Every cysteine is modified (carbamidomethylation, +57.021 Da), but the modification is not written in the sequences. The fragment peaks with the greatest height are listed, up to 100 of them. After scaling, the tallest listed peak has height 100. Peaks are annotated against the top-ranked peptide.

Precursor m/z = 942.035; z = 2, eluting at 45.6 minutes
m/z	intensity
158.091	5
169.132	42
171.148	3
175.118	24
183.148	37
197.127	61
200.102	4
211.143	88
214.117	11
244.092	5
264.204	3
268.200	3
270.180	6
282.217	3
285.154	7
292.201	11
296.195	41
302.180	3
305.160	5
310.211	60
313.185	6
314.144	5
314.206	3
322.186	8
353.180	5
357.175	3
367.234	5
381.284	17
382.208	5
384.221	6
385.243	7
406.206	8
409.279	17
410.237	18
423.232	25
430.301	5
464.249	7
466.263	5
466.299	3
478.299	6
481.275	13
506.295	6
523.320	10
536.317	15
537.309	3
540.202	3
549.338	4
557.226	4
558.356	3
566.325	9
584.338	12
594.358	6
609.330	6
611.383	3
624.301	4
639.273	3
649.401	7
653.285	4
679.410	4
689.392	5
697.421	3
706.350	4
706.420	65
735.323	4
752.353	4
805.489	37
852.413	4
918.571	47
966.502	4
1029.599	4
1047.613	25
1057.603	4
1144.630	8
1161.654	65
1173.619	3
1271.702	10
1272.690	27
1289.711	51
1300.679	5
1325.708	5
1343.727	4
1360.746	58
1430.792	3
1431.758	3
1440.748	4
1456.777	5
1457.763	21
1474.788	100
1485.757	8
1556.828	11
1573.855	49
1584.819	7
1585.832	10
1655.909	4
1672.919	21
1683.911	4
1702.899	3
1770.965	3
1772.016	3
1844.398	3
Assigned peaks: y1-NH3 158.09, int. PV-CO 169.13, y1 175.12, a2 183.15, int. PV 197.13, int. AQ 200.10, b2 211.14, int. VN 214.12, int. NE 244.09, int. LVG 270.18, a3 282.22, int. VNA 285.15, b3-H2O 292.20, int. PVV 296.20, y2-NH3 305.16, b3 310.21, int. VVN 313.19, int. NAQ 314.14, y2 322.19, int. NEL 357.18, a4 381.28, int. VVNA 384.22, int. GLIT 385.24, y3-NH3 406.21, b4 409.28, int. PVVN 410.24, y3 423.23, int. PVVNA 481.28, b5-NH3 506.30, b5 523.32, y4 536.32, b6 594.36, int. PVVNAQ 609.33, y5 649.40, y6-NH3 689.39, y6 706.42, y7 805.49, y8 918.57, y9-H2O 1029.60, y9 1047.61, y10-NH3 1144.63, y10 1161.65, y11-H2O 1271.70, y11-NH3 1272.69, y11 1289.71, y12-NH3 1343.73, y12 1360.75, y13-H2O 1456.78, y13-NH3 1457.76, y13 1474.79, y14-NH3 1556.83, y14 1573.86, y15-NH3 1655.91, y15 1672.92
Candidate: LPVVNAQNELVGLITFR [very strong, 99%]
Chemical formula: C86H143N23O24 | Calculated monoisotopic mass: 1882.0676 Da | Intensity explained: 86% | Bond coverage: 15 of 16 | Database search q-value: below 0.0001 | From protein: Inosine-5'-monophosphate dehydrogenase (guaB, A5FHS6) | Order not shown by the fragments: L1-P2

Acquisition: In terms of species, the sample is from Flavobacterium johnsoniae UW101. The sample: strain: UW101; material: soluble fraction; extract: SDS-PAGE gel bands, trypsin digest. Protease used: trypsin. Instrument: Orbitrap Fusion Lumos.